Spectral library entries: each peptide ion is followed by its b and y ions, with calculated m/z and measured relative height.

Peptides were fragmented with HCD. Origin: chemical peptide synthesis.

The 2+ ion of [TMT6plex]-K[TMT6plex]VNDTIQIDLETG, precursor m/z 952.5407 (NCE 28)
177.087(20) "y2"
306.130(10) "y3"
565.353(100) "b6^2"
587.428(20) "b1"
629.382(430) "b7^2"
685.924(290) "b8^2"
743.438(1000) "b9^2"
775.383(20) "y7"
799.980(380) "b10^2"
864.501(630) "b11^2"
915.025(180) "b12^2"
1016.614(30) "b5"
1129.698(70) "b6"
1257.757(60) "b7"
1370.841(20) "b8"
1485.868(20) "b9"

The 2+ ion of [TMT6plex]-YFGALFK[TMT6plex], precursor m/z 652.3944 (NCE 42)
376.276(1000) "y1"
393.234(950) "b1"
523.344(700) "y2"
540.302(310) "b2"
597.323(510) "b3"
636.428(360) "y3"
668.361(910) "b4"
707.465(110) "y4"
764.487(370) "y5"
781.445(460) "b5"
911.555(390) "y6"
928.513(100) "b6"

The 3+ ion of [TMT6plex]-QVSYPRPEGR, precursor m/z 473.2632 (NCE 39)
175.119(330) "y1"
229.622(120) "y4^2"
232.140(940) "y2"
356.198(190) "y6^2"
358.229(590) "b1"
361.183(60) "y3"
437.730(80) "y7^2"
457.297(550) "b2"
458.236(1000) "y4"
480.777(240) "b6^2"
529.303(30) "b7^2"
530.780(250) "y9^2"
544.329(920) "b3"
593.825(290) "b8^2"
614.337(10) "y5"
622.335(170) "b9^2"
707.393(220) "b4"
711.390(30) "y6"
804.445(20) "b5"
961.485(20) "y8"
1060.553(20) "y9"

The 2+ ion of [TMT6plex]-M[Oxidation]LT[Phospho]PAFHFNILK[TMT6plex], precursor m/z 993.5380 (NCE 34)
376.276(450) "y1"
377.206(240) "b1"
489.360(230) "y2"
490.290(120) "b2"
602.444(110) "y3"
658.390(100) "y9^2"
716.487(250) "y4"
805.439(60) "y11^2"
863.555(240) "y5"
1000.614(250) "y6"
1147.682(160) "y7"
1218.720(40) "y8"
1315.772(1000) "y9"

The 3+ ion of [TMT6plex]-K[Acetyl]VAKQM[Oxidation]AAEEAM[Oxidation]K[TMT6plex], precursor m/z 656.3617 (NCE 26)
297.678(90) "y3^2"
349.742(160) "b4^2"
362.199(90) "y4^2"
376.276(500) "y1"
413.771(140) "b5^2"
487.289(360) "b6^2"
522.807(770) "b7^2"
523.311(1000) "y2"
558.326(700) "b8^2"
571.275(120) "y8^2"
594.348(820) "y3"
622.847(640) "b9^2"
687.368(710) "b10^2"
698.476(180) "b4"
722.887(540) "b11^2"
723.391(920) "y4"
796.405(130) "b12^2"
826.535(210) "b5"
852.433(600) "y5"
923.471(290) "y6"
994.508(230) "y7"
1141.543(110) "y8"

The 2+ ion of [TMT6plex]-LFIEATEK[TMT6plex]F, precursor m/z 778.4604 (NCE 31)
343.254(1000) "b1"
490.323(820) "b2"
523.344(470) "y2"
603.407(540) "b3"
652.387(190) "y3"
695.921(580) "b8^2"
732.449(680) "b4"
753.434(400) "y4"
803.486(370) "b5"
824.472(650) "y5"
904.534(190) "b6"
953.514(700) "y6"
1033.577(260) "b7"
1066.598(500) "y7"
1213.667(840) "y8"

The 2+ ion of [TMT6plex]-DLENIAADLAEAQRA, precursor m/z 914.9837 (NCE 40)
246.156(70) "y2"
345.197(1000) "b1"
374.215(170) "y3"
445.252(380) "y4"
458.281(290) "b2"
574.294(60) "y5"
587.324(440) "b3"
645.331(70) "y6"
701.367(810) "b4"
758.416(760) "y7"
814.451(300) "b5"
870.460(20) "b14^2"
873.442(90) "y8"
885.488(160) "b6"
944.480(120) "y9"
956.525(70) "b7"
1015.517(170) "y10"
1071.552(330) "b8"
1128.601(70) "y11"
1184.636(40) "b9"
1242.644(90) "y12"
1255.673(30) "b10"
1371.686(50) "y13"
1384.716(20) "b11"
1484.770(110) "y14"

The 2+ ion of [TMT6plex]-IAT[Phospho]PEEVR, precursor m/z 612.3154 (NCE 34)
175.119(220) "y1"
274.187(570) "y2"
343.254(180) "b1"
403.230(120) "y3"
414.291(110) "b2"
595.305(40) "b3"
629.325(1000) "y5"
821.401(50) "b5"
881.376(10) "y7"
950.443(50) "b6"
1049.512(10) "b7"

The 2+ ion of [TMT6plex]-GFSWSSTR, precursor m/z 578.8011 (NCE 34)
175.119(1000) "y1"
276.167(80) "y2"
287.192(110) "b1"
363.199(40) "y3"
434.260(120) "b2"
450.231(80) "y4"
521.292(220) "b3"
636.310(60) "y5"
707.371(240) "b4"
723.342(100) "y6"
794.403(280) "b5"
870.410(90) "y7"
881.435(190) "b6"

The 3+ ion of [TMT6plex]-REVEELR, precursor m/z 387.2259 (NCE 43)
175.119(1000) "y1"
193.639(290) "b1^2"
258.161(290) "b2^2"
288.203(820) "y2"
307.695(90) "b3^2"
372.216(440) "b4^2"
386.271(40) "b1"
417.246(240) "y3"
436.737(190) "b5^2"
515.314(20) "b2"
546.288(280) "y4"
614.382(20) "b3"
645.357(110) "y5"
743.425(50) "b4"
774.399(100) "y6"
872.468(20) "b5"

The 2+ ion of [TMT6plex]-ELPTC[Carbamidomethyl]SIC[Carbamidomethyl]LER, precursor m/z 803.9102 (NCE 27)
175.119(460) "y1"
304.162(40) "y2"
359.213(940) "b1"
417.246(40) "y3"
472.297(1000) "b2"
568.265(60) "y9^2"
569.350(40) "b3"
577.276(60) "y4"
624.807(60) "y10^2"
670.397(60) "b4"
690.360(40) "y5"
777.392(70) "y6"
830.428(70) "b5"
917.460(120) "b6"
1030.544(140) "b7"
1038.471(60) "y8"
1135.523(980) "y9"
1190.575(130) "b8"
1248.608(260) "y10"
1303.659(60) "b9"
1432.701(180) "b10"

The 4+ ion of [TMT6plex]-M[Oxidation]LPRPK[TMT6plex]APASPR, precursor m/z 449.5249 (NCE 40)
175.119(480) "y1"
264.150(140) "y5^2"
272.172(210) "y2"
351.552(20) "y8^3"
359.204(110) "y3"
372.225(30) "b4^2"
377.206(200) "b1"
423.602(30) "b7^3"
430.241(190) "y4"
435.937(450) "y10^3"
473.631(140) "y11^3"
490.290(150) "b2"
526.824(1000) "y8^2"
598.331(260) "y6"
653.401(120) "y10^2"
743.444(20) "b4"
1052.641(30) "y8"